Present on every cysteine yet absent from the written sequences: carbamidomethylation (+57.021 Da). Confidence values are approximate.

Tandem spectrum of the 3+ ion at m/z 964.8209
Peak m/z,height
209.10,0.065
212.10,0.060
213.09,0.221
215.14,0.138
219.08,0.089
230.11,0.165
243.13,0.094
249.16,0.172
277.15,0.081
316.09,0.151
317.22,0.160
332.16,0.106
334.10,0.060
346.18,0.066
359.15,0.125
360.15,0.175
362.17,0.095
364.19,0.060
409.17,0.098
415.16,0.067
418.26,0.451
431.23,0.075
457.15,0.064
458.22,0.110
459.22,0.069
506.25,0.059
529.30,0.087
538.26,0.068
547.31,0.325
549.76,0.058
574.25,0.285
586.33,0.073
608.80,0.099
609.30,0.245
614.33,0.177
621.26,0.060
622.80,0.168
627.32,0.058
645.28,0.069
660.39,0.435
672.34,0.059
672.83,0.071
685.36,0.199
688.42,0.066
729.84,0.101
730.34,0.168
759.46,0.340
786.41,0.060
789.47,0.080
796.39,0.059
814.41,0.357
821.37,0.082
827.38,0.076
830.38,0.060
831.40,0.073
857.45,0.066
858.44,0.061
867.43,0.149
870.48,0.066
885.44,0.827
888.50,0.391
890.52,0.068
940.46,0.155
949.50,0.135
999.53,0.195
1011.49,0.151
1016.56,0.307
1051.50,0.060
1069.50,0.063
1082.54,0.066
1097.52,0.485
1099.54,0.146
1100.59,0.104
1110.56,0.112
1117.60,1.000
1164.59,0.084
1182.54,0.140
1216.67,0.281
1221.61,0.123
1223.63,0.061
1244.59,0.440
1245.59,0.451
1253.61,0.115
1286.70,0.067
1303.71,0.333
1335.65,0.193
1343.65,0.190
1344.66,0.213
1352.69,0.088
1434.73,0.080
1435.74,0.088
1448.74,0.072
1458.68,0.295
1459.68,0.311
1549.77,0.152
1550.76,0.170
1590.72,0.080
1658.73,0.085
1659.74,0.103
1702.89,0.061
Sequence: YLSIHAEAPDFVDMSVTQEVLETGIK
Certainty: 0.90
Theoretical neutral mass: 2891.4263 Da
Explained intensity: 77%
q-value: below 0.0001
Source protein: ATP synthase subunit beta (Q6PTH6)
Species: Mytilus edulis
Neutral mass: 2891.441 Da
Order taken from the database: Y1-L2, I4-H5, P9-D10, G24-K26
Fragment ions:
317.22	y3
418.26	y4
547.31	y5
660.39	y6
759.46	y7
888.50	y8
1016.56	y9
1117.60	y10
1216.67	y11
1303.71	y12
1434.73	y13
1549.77	y14
277.15	b2
364.19	b3
614.33	b5
685.36	b6
814.41	b7
885.44	b8
1097.52	b10
1244.59	b11
622.80	b11 2+
1343.65	b12
672.34	b12 2+
1458.68	b13
729.84	b13 2+
529.30	y5-H2O
870.48	y8-H2O
999.53	y9-NH3
1100.59	y10-NH3
346.18	b3-H2O
796.39	b7-H2O
867.43	b8-H2O
1658.73	b15-H2O
249.16	a2
586.33	a5
786.41	a7
857.45	a8
209.10	HA internal
212.10	TQ-H2O internal
213.09	PD internal
215.14	LE-CO internal
219.08	MS internal
230.11	TQ internal
243.13	LE internal
316.09	DMS-H2O internal
334.10	DMS internal
359.15	TQE internal
360.15	PDF internal
362.17	DFV internal
458.22	VTQE internal
574.25	PDFVD internal
672.83	b12 2+ isotope
730.34	b13 2+ isotope
1245.59	b11 isotope
1344.66	b12 isotope
1435.74	y13 isotope
1459.68	b13 isotope
1550.76	y14 isotope
1659.74	b15-H2O isotope

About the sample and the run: Taxonomy: Mytilus edulis. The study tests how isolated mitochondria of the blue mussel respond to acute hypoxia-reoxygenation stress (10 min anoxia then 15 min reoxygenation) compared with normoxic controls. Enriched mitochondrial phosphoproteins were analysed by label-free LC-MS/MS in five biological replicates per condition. Sample details: material: digestive gland mitochondria; extract: phosphoprotein enrichment; treatment: normoxic control. Cleaved with trypsin. Spectra were acquired on Q Exactive.